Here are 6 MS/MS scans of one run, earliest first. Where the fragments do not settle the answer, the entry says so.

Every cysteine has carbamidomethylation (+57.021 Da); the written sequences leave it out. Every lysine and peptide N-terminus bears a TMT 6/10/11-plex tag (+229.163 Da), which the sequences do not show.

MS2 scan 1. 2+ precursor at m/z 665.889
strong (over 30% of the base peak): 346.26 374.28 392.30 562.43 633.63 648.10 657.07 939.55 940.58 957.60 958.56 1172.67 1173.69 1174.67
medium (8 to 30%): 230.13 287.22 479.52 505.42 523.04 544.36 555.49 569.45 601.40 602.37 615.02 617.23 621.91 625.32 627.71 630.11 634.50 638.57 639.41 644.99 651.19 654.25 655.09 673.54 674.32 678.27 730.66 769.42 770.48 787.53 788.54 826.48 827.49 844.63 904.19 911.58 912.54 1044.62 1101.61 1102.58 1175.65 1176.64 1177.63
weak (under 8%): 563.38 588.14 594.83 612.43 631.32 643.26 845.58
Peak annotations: no ion series assigned
Suggested sequence: no reliable match

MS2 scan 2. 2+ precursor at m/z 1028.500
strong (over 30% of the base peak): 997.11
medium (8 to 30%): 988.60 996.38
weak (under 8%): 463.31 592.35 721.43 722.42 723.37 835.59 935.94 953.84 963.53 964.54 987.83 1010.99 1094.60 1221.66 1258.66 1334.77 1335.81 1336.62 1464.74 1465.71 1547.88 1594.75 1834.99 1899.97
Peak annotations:
| m/z | ion |
|---|---|
| 964.54 | b6 |
| 1221.66 | b8 +EQ |
| 1334.77 | b9 +I |
| 1335.81 | b9 M+1 |
Suggested sequence: SEM[+15.9949]ENQEQIEESK isolated at M+1 [likely] / SEM[+15.9949]ENQEQ[+0.9840]IEESK [long shot]
The 1 Da shift has two readings: isotope or deamidation.

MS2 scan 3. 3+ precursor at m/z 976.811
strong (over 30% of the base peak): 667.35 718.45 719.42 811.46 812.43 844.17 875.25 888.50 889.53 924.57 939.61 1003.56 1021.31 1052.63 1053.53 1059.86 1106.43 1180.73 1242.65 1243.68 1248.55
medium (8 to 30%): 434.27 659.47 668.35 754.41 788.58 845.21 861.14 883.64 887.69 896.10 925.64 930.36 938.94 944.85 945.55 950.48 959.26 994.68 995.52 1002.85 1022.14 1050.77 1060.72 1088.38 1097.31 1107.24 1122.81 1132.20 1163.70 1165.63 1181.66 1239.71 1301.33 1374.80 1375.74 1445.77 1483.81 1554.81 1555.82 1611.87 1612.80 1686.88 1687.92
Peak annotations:
| m/z | ion |
|---|---|
| 667.35 | y7 |
| 754.41 | y8 +S |
| 811.46 | y9 +G |
| 924.57 | y10 +I |
| 995.52 | y11 +A |
| 1052.63 | y12 +G |
| 1180.73 | y13 +Q |
| 659.47 | y14^2 +H |
| 1374.80 | y15 +G |
| 1445.77 | y16 +A |
| 1686.88 | y19 +P[+15.9949]GA |
| 844.17 | y19^2 |
| 887.69 | y20^2 +S |
| 1021.31 | y23^2 +PP[+15.9949]G |
| 1106.43 | y25^2 +P[+15.9949]G |
| 1248.55 | y28^2 +P[+15.9949]GN |
| 434.27 | b2 +GF |
| 718.45 | b5 +P[+15.9949]GN |
| 888.50 | b7 +P[+15.9949]G |
| 1242.65 | b11 |
| 1483.81 | b14 +P[+15.9949]GA |
| 1554.81 | b15 +A |
| 1611.87 | b16 +G |
| 875.25 | b17^2 +H |
| 938.94 | b18^2 +Q |
| 1059.86 | b21^2 +GAI |
| 1088.38 | b22^2 +G |
| 1097.31 | y25-H2O^2 |
| 1050.77 | b21-H2O^2 |
| 1122.81 | b23-H2O^2 |
| 668.35 | y7 M+1 |
| 719.42 | b5 M+1 |
| 812.43 | y9 M+1 |
| 889.53 | b7 M+1 |
| 925.64 | y10 M+1 |
| 1053.53 | y12 M+1 |
| 1181.66 | y13 M+1 |
| 1243.68 | b11 M+1 |
| 1375.74 | y15 M+1 |
| 1555.82 | b15 M+1 |
| 1612.80 | b16 M+1 |
| 1687.92 | y19 M+1 |
Suggested sequence: GFP[+15.9949]GNP[+15.9949]GPP[+15.9949]GSP[+15.9949]GAAGHQGAIGSP[+15.9949]GPAGPR [toss-up]

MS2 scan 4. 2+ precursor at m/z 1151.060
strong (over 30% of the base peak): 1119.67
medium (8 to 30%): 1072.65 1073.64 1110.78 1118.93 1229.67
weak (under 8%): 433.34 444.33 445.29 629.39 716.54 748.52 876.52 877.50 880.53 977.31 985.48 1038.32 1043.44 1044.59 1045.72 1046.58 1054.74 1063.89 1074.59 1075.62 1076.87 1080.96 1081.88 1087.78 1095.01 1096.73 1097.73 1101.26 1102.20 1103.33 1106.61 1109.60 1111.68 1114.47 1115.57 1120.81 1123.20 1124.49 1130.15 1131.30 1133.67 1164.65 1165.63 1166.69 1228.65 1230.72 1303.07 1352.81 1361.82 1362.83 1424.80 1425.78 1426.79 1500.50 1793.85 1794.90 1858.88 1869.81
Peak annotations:
| m/z | ion |
|---|---|
| 1228.65 | y8 |
| 444.33 | b2 +VD |
| 876.52 | b6 |
| 1072.65 | b8 +PV |
| 1054.74 | b8-H2O |
| 1044.59 | a8 |
| 445.29 | b2 M+1 |
| 1073.64 | b8 M+1 |
Suggested sequence: VDGQSCPVPMM[+15.9949]YQEGK isolated at M+1 [toss-up] / VDGQSCPVPM[+15.9949]MYQEGK isolated at M+1 [long shot] / VDGQSCPVP[+15.9949]MMYQEGK isolated at M+1 [long shot]
Too few site-determining ions to place the modification firmly.

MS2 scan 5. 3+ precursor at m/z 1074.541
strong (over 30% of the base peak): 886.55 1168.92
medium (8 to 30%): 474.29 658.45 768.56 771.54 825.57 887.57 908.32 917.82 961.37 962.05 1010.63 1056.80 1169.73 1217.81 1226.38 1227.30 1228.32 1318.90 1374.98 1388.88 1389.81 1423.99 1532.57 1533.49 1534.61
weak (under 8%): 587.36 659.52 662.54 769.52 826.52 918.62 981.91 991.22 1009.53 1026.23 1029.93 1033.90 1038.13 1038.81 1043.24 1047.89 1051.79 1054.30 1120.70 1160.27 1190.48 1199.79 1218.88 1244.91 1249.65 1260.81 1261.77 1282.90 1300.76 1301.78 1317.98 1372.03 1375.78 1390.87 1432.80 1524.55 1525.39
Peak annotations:
| m/z | ion |
|---|---|
| 1120.70 | y7 |
| 1249.65 | y8 +E |
| 961.37 | y12^2 |
| 1026.23 | y13^2 +E |
| 1168.92 | y16^2 +GEV |
| 1226.38 | y17^2 +N[+0.9840] |
| 1374.98 | y20^2 +IAI |
| 474.29 | b2 +ED |
| 587.36 | b3 +I |
| 658.45 | b4 +A |
| 771.54 | b5 +I |
| 886.55 | b6 +N[+0.9840] |
| 1300.76 | b10 |
| 1051.79 | b15^2 |
| 1244.91 | b18^2 +EQE |
| 1423.99 | b21^2 +TQE |
| 659.52 | b4 M+1 |
| 887.57 | b6 M+1 |
Suggested sequence: EDIAIN[+0.9840]GEVEGKEEEEQETQEK [very likely]

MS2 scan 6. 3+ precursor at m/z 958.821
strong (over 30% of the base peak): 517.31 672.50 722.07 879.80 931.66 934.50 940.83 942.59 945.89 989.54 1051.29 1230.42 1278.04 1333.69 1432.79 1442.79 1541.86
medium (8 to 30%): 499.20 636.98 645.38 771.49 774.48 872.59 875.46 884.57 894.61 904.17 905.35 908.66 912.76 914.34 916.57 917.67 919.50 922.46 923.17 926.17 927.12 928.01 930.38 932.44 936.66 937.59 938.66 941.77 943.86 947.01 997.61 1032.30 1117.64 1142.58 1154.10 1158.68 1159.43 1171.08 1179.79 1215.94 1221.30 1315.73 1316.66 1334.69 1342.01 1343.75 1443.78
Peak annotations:
| m/z | ion |
|---|---|
| 517.31 | y4 |
| 645.38 | y5 +Q |
| 774.48 | y6 +E |
| 875.46 | y7 +T |
| 989.54 | y8 +N |
| 1117.64 | y9 +Q |
| 1333.69 | y11 +DT |
| 1432.79 | y12 +V |
| 884.57 | b8 |
| 997.61 | b9 +I |
| 1343.75 | b12 +W[+31.9898]GA |
| 672.50 | b12^2 |
| 1442.79 | b13 +V |
| 722.07 | b13^2 |
| 1541.86 | b14 +V |
| 771.49 | b14^2 |
| 879.80 | b16^2 +DT |
| 943.86 | b17^2 +Q |
| 1051.29 | b19^2 +NT |
| 1179.79 | b21^2 +EQ |
| 1230.42 | b22^2 +T |
| 934.50 | b17-H2O^2 |
| 1221.30 | b22-H2O^2 |
| 1334.69 | y11 M+1 |
| 1443.78 | b13 M+1 |
Suggested sequence: AQGAAQGAIW[+31.9898]GAVVDTQNTEQTLQR [very likely]

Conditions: The biological source of the sample is Mus musculus. Digested with trypsin. The instrument in this experiment was Orbitrap Fusion Lumos; ions were fragmented by CID. Fragment tolerance: 0.5 m/z.